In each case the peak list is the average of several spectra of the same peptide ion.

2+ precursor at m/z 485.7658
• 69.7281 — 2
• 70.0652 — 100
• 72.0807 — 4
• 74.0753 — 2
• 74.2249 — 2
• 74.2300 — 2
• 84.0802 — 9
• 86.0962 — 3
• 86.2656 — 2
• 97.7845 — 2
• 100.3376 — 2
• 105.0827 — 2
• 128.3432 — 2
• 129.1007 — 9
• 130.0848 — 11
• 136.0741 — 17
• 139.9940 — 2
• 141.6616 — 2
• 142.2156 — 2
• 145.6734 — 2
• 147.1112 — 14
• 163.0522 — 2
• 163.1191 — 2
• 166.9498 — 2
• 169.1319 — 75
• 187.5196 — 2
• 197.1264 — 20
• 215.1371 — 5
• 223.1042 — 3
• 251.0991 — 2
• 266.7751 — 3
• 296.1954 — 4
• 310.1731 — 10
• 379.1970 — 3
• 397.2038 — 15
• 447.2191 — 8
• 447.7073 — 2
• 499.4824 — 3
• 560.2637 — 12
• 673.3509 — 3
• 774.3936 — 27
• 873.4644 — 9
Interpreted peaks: imm(P) at 70.07; imm(V) at 72.08; imm(K-NH3) at 84.08; imm(L/I) at 86.10; y1-H2O at 129.10; y1-NH3 at 130.08; imm(Y) at 136.07; y1 at 147.11; a2 at 169.13; b2 at 197.13; int TL at 215.14; int YS-CO at 223.10; int YS at 251.10; y2 at 310.17; y3-H2O at 379.20; y3 at 397.20; y4 at 560.26; y5 at 673.35; y6 at 774.39; y7 at 873.46
Leading candidate: PVTLYSYK
ID confidence: 99%
Modified residues: none | Monoisotopic mass: 969.5171 Da | Stretches of unproven order: none

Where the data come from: Origin (species): Mus musculus. Fragmentation used: HCD.